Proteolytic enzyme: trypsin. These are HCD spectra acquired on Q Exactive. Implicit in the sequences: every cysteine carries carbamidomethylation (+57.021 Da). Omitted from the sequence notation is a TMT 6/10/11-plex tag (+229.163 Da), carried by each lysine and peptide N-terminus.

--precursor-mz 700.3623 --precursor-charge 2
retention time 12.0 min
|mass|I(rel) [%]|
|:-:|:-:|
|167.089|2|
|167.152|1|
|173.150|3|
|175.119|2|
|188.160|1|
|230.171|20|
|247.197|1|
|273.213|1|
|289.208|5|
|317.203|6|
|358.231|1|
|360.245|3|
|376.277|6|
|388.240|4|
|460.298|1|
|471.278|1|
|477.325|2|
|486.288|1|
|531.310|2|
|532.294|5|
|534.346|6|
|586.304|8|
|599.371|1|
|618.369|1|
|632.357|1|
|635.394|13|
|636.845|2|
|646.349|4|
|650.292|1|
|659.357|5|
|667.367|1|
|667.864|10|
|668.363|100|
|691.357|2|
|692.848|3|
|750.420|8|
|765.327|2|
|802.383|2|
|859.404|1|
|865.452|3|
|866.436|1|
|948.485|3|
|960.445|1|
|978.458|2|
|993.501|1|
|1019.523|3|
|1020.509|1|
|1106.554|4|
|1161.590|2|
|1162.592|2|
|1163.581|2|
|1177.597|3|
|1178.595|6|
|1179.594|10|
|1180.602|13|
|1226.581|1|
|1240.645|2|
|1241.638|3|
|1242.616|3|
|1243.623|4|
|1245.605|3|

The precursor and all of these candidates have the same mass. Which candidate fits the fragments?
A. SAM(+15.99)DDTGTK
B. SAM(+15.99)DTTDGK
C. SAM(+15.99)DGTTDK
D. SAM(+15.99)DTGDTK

A, sequence SAM(+15.99)DDTGTK. Matched b and y ions by option: 9 for A, 6 for B, 6 for C and 7 for D.

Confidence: almost certain, 99%
What each peak is:
- precursor-CH4SO^2, 668.363
- intact tag, 230.171
- y4, 635.394
- y5, 750.420
- b4-CH4SO, 586.304
- y3, 534.346
- y1, 376.277
- b1, 317.203
- a1, 289.208
- b2, 388.240
- y6, 865.452
- y7-CH4SO, 948.485
- y8-CH4SO, 1019.523
- a2, 360.245
- b5, 765.327
- y2, 477.325
- precursor-H2O^2, 691.357
- b6-CH4SO, 802.383
- y4-NH3, 618.369
- b7-CH4SO, 859.404
- y2-NH3, 460.298
- b3-CH4SO, 471.278
- b8-CH4SO, 960.445